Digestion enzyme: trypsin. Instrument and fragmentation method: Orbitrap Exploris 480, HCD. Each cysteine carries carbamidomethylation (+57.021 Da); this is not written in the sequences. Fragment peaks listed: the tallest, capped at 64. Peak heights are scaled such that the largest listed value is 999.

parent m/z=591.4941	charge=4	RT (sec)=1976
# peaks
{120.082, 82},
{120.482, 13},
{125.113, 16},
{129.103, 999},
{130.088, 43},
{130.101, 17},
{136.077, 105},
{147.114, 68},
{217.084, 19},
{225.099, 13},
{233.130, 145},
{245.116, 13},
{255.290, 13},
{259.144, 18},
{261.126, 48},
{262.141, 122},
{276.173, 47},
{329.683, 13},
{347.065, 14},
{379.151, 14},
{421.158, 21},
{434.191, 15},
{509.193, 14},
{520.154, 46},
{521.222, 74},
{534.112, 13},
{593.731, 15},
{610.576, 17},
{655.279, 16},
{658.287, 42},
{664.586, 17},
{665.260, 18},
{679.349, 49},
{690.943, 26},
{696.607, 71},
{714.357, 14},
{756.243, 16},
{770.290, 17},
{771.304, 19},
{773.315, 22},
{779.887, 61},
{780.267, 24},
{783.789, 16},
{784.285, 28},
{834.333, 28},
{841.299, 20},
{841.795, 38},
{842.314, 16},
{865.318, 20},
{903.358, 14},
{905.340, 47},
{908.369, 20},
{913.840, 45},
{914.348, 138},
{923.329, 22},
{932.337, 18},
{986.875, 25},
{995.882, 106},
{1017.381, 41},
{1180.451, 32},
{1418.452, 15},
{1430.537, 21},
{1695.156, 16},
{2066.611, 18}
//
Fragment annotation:
y1	147.114
y2	262.141
y4	434.191
y5	521.222
y6	658.287
y7	773.315
y9	1017.381
y9++	509.193
y10	1180.451
y14++	834.333
y15++	914.348
y16++	995.882
y17+++	696.607
b2	276.173
y1-H2O	129.103
y1-NH3	130.088
y2-NH3	245.116
y15-H2O++	905.340
y16-H2O++	986.875
b2-NH3	259.144
internal PYC	421.158
internal CN[-17.0265]FD	520.154
internal PYCN[-17.0265]FD	780.267
imm F	120.082
imm Y	136.077
Hits:
1. FKPYCN[-17.0265]FDKYDEDHSGDDK (prob. 0.70)